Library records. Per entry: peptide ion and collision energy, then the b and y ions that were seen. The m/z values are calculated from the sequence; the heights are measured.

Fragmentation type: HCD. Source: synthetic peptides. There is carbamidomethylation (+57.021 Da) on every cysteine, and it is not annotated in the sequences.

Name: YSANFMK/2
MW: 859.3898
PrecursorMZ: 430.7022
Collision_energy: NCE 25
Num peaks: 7
147.113 60 y(1)
251.103 140 b(2)
278.153 70 y(2)
425.222 50 y(3)
539.265 80 y(4)
610.302 569 y(5)
697.334 999 y(6)

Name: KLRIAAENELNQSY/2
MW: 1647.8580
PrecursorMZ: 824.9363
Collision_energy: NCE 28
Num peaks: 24
182.081 250 y(1)
242.186 20 b(2)
269.113 220 y(2)
397.172 210 y(3)
398.287 110 b(3)
448.769 60 b(8)^2
511.215 150 y(4)
511.371 60 b(4)
513.291 410 b(9)^2
569.833 350 b(10)^2
582.409 190 b(5)
624.299 60 y(5)
626.854 569 b(11)^2
653.446 160 b(6)
690.883 999 b(12)^2
734.399 649 b(13)^2
753.341 10 y(6)
782.488 250 b(7)
867.384 20 y(7)
896.531 150 b(8)
1025.574 400 b(9)
1138.658 500 b(10)
1252.701 280 b(11)
1380.759 30 b(12)

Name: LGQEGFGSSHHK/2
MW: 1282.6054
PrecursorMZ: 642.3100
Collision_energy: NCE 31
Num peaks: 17
147.113 130 y(1)
171.113 200 b(2)
284.172 460 y(2)
299.171 410 b(3)
421.231 100 y(3)
428.214 130 b(4)
508.263 90 y(4)
557.257 210 y(10)^2
569.257 70 b(11)^2
585.768 500 y(11)^2
595.295 140 y(5)
652.316 629 y(6)
799.385 330 y(7)
856.406 999 y(8)
985.449 539 y(9)
1000.448 100 b(10)
1170.529 140 y(11)

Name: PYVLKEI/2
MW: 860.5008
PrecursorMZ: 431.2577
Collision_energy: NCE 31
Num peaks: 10
132.102 250 y(1)
261.123 999 b(2)
360.192 739 b(3)
365.710 160 b(6)^2
389.239 759 y(3)
473.276 180 b(4)
502.324 280 y(4)
601.392 250 y(5)
730.413 50 b(6)
764.455 260 y(6)

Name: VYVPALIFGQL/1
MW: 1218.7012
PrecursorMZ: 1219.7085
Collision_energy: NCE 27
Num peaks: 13
263.139 150 b(2)
362.207 80 b(3)
464.250 120 y(4)
530.297 110 b(5)
577.334 130 y(5)
643.381 529 b(6)
690.419 90 y(6)
756.465 370 b(7)
858.508 999 y(8)
903.534 140 b(8)
957.577 110 y(9)
960.555 90 b(9)
1088.614 160 b(10)

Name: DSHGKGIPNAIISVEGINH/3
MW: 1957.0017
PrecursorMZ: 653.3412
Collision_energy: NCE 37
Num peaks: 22
156.077 999 y(1)
203.066 30 b(2)
270.120 370 y(2)
340.125 40 b(3)
383.204 60 y(3)
396.704 30 b(8)^2
397.147 40 b(4)
440.225 240 y(4)
453.725 40 b(9)^2
489.244 350 b(10)^2
525.242 60 b(5)
545.786 80 b(11)^2
569.268 170 y(5)
582.263 80 b(6)
668.336 130 y(6)
695.347 230 b(7)
755.368 270 y(7)
868.452 230 y(8)
906.443 40 b(9)
977.480 140 b(10)
981.536 30 y(9)
1090.564 60 b(11)

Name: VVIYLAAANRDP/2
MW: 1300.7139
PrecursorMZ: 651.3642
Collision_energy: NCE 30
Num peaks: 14
199.144 799 b(2)
312.228 450 b(3)
414.222 30 y(8)^2
475.292 210 b(4)
495.754 20 y(9)^2
572.279 210 y(5)
588.376 50 b(5)
643.316 519 y(6)
659.413 30 b(6)
714.353 999 y(7)
827.437 639 y(8)
990.500 629 y(9)
1103.584 350 y(10)
1202.653 20 y(11)